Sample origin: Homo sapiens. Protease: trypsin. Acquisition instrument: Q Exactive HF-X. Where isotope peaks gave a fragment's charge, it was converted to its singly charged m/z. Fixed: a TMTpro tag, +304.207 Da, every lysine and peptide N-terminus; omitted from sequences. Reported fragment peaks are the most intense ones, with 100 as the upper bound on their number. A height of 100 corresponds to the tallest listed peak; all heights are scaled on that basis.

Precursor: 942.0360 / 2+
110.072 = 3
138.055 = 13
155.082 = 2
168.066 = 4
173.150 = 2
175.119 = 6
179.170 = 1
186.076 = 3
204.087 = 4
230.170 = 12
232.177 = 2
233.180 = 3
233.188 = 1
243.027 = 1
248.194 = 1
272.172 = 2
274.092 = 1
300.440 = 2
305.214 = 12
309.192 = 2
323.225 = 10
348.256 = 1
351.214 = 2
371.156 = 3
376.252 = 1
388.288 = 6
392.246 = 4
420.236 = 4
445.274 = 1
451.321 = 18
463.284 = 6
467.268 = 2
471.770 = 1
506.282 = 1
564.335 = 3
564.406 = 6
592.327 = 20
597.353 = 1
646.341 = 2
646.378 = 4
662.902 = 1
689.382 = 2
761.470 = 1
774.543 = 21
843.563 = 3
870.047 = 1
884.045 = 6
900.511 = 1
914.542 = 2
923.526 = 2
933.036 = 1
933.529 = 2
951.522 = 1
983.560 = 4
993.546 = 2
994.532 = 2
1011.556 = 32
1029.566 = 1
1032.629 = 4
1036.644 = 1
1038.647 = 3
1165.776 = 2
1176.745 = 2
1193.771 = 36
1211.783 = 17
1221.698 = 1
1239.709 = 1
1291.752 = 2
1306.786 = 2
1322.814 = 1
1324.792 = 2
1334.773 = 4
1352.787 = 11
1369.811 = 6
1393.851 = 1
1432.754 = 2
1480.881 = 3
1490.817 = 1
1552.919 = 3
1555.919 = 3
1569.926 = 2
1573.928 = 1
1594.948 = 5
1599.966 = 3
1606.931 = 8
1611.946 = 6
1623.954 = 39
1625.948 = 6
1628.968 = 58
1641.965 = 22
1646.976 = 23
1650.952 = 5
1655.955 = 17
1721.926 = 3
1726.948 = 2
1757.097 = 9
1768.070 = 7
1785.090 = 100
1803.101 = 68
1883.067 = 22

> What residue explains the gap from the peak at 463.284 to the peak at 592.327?
The gap amounts to 129.043; the matching residue is glutamate (E) at residue mass 129.043.

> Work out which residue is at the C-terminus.
Lysine, i.e. K.

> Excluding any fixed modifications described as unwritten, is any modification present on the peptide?
Yes, the peptide carries phosphorylation on S7.

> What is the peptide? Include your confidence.
SAEPPRS[+79.9663]PLLK - confident, 99%

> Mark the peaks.
305.214 = intact tag | 351.214 = PPR internal | 392.246 = b1+ | 445.274 = b2-H2O+ | 451.321 = y1+ | 463.284 = b2+ | 471.770 = b6++ | 506.282 = b7-H3PO4++ | 564.335 = a3+ | 564.406 = y2+ | 592.327 = b3+ | 646.378 = y8++ | 689.382 = b4+ | 774.543 = y4+ | 843.563 = y5-H3PO4+ | 923.526 = y5-H2O+ | 933.036 = precursor-H2O++ | 933.529 = precursor-NH3++ | 1011.556 = b7-H3PO4+ | 1193.771 = y8-H3PO4+ | 1221.698 = b9-H3PO4+ | 1291.752 = y8+ | 1322.814 = y9-H3PO4+ | 1334.773 = b10-H3PO4+ | 1393.851 = y10-H3PO4+ | 1432.754 = b10+ | 1883.067 = precursor+